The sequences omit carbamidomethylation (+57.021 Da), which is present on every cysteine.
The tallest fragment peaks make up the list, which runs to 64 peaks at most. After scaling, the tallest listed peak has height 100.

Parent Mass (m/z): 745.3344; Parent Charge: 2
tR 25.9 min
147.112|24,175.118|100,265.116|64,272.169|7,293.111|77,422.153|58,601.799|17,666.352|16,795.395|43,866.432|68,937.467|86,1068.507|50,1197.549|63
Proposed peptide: YEEMAAEAEKYR
ID confidence: 99%
PTMs: none | Molecular formula: C64H96N16O23S | Calculated mass: 1488.6555 Da | Precursor error: -0.8 ppm | Explained intensity: 93% | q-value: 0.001 | Observed mass: 1488.654 Da | Order not shown by the fragments: Y1-E2, A8-Y11
Interpreted peaks:
y1 175.118
y5 666.352
y6 795.395
y7 866.432
y8 937.467
y9 1068.507
y10 1197.549
b2 293.111
b3 422.153
a2 265.116

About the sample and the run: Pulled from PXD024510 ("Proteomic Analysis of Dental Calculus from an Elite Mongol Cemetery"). Sample details: organism: Homo sapiens; material: dental calculus (archaeological); extract: SP3 protein extraction, trypsin digest. Proteolysis: trypsin. Note that the instrument was Q Exactive.